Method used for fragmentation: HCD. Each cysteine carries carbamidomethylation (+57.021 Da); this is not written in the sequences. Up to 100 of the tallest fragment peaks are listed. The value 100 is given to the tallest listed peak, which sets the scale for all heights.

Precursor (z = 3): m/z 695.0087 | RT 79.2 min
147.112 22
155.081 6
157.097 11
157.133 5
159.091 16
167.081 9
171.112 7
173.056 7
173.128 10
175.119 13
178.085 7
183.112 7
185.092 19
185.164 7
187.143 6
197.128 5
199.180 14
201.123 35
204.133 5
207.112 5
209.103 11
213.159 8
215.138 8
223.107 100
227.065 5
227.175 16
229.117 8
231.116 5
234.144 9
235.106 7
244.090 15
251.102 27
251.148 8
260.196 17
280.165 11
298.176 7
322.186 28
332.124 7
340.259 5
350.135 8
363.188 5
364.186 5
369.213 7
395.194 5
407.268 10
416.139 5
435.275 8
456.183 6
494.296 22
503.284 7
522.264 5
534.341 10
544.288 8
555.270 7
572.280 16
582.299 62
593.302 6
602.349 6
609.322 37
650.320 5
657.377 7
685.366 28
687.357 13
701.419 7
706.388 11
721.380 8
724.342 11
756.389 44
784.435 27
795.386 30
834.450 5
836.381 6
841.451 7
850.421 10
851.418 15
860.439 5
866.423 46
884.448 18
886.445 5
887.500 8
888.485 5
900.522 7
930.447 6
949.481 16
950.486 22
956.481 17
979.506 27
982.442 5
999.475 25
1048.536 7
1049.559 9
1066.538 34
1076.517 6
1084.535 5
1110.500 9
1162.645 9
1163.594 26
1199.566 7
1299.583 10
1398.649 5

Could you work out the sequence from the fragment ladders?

The precursor, m/z 695.0087 with charge state 3+, has neutral mass 2082.004 Da.

Beginning at water plus a proton (19.018), read the y ions from the C-terminus:
y1 147.112: +128.094 = K
y2 260.196: +113.084 = L/I
y3 407.268: +147.072 = F
y4 494.296: +87.028 = S
y5 609.322: +115.026 = D
y6 756.389: +147.067 = F
y7 884.448: +128.059 = Q
y8 999.475: +115.027 = D
y? 1299.583: +300.108 = a gap (could be H + Y, or N + W, in either order)
y? 1398.649: +99.066 = V
From the final y ion to the whole peptide (MH+): 684.36 = a gap (residues unknown)

For the b series, read from the N-terminus and start from a proton (1.007):
b2 251.102: +250.095 = a gap (could be S + Y, in either order)
b3 364.186: +113.084 = L/I
b5 572.280: +208.094 = a gap (could be A + H, in either order)
b6 685.366: +113.086 = L/I
b7 784.435: +99.069 = V
b8 841.451: +57.016 = G
b9 956.481: +115.030 = D
b10 1084.535: +128.054 = Q
b11 1199.566: +115.031 = D

From these steps alone: <250.095>L<208.094>LVGDQDQFDSFLK. L stands for leucine or isoleucine, which have the same mass.

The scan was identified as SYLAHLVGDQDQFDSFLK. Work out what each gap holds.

SY weighs 250.095, for the gap of 250.095.
AH weighs 208.096, for the gap of 208.094.
The peptide's calculated mass is 2082.006 Da.

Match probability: 0.99
Fragment assignments: 147.112 y1, 260.196 y2, 407.268 y3, 204.133 y3^2, 494.296 y4, 609.322 y5, 756.389 y6, 884.448 y7, 999.475 y8, 1299.583 y11, 1398.649 y12, 251.102 b2, 364.186 b3, 572.280 b5, 685.366 b6, 784.435 b7, 841.451 b8, 956.481 b9, 1084.535 b10, 1199.566 b11, 982.442 y8-NH3, 1110.500 y9-NH3, 555.270 y9-H2O^2, 851.418 y15-H2O^2, 1066.538 b10-H2O, 223.107 a2, 544.288 a5, 322.186 internal LAH, 332.124 internal FDS-H2O, 350.135 internal FDS, 416.139 internal GDQD